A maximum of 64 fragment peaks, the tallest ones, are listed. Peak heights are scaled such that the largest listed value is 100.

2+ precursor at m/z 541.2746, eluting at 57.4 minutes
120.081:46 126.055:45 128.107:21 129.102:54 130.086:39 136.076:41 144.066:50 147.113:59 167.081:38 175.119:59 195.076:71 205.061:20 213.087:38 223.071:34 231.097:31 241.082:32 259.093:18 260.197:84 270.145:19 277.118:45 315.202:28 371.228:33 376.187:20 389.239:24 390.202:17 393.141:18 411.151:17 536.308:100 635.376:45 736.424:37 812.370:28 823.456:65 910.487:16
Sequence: [Acetyl]-ESSTVFELK [very strong]
Molecular formula: C48H76N10O18
Theoretical neutral mass: 1080.5339 Da
Precursor error: +0.7 ppm
Bonds covered: 8 of 8
Protein match: Elongin-B (ELOB, Q15370)
Protein's organism: Homo sapiens
Neutral mass: 1080.535 Da
Order not fixed by the main ion series: none
Identified fragments: 120.081 is imm F, 129.102 is y1-H2O, 130.086 is y1-NH3, 144.066 is a1, 147.113 is y1, 231.097 is a2, 241.082 is b2-H2O, 259.093 is b2, 260.197 is y2, 277.118 is internal-FE, 371.228 is y3-H2O, 376.187 is internal-VFE, 389.239 is y3, 390.202 is internal-FEL, 536.308 is y4, 635.376 is y5, 736.424 is y6, 823.456 is y7, 910.487 is y8

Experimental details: The biological source of the sample is Homo sapiens. The protein sample was treated with trypsin for digestion. Precursors were fragmented using HCD.